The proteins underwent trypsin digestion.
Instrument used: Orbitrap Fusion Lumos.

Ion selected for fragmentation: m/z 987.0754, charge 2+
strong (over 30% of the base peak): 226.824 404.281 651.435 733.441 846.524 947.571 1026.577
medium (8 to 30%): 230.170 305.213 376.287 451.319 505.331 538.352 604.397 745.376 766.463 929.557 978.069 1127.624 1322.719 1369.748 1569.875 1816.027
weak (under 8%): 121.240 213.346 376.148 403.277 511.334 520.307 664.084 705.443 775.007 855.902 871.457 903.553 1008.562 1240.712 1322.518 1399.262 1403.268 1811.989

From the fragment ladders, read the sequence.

The 2+ precursor at m/z 987.0754 corresponds to a neutral mass of 1972.136 Da.

The y series goes from the C-terminus, and its starting value is water plus a proton (19.018):
y1 451.319: +432.301 = K(+304.21)
y2 538.352: +87.033 = S
y3 651.435: +113.083 = L/I
y4 766.463: +115.028 = D
y6 1026.577: +260.114 = a gap (could be L/I + M(+15.99), or P + Y, in either order)
y7 1127.624: +101.047 = T
y8 1240.712: +113.088 = L/I
y9 1369.748: +129.036 = E
y11 1569.875: +200.127 = a gap (could be L/I + S, or T + V, in either order)
Difference between MH+ and the last y ion: 403.27 = V with the terminal +304.21

We read the b series from the N-terminus, starting from a proton (1.007):
b1 404.281: +403.274 = V with the terminal +304.21
b2 505.331: +101.050 = T
b3 604.397: +99.066 = V
b4 733.441: +129.044 = E
b5 846.524: +113.083 = L/I
b6 947.571: +101.047 = T
b ion 1322.719: +375.148 = residues not identified by this step
Subtract the last b ion from the whole peptide (MH+, less water): 632.41 = residues not identified by this step

Sequence with mass gaps: (tmtpro)-VTVELT[260.114]DLSK(tmtpro). Any L could be I.

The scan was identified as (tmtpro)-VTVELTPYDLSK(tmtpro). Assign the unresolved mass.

260.114 Da is PY, whose residues add up to 260.116.
Calculated mass 1972.138 Da; observed 1972.136 Da.

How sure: 99%
Fragment ions:
- 305.21: intact tag
- 376.15: internal PYD
- 376.29: a1
- 404.28: b1
- 451.32: y1
- 505.33: b2
- 538.35: y2
- 604.40: b3
- 651.44: y3
- 705.44: a4
- 733.44: b4
- 766.46: y4
- 846.52: b5
- 929.56: b6-H2O
- 947.57: b6
- 978.07: parent-H2O 2+
- 1008.56: y6-H2O
- 1026.58: y6
- 1127.62: y7
- 1240.71: y8
- 1322.72: b9
- 1369.75: y9
- 1569.88: y11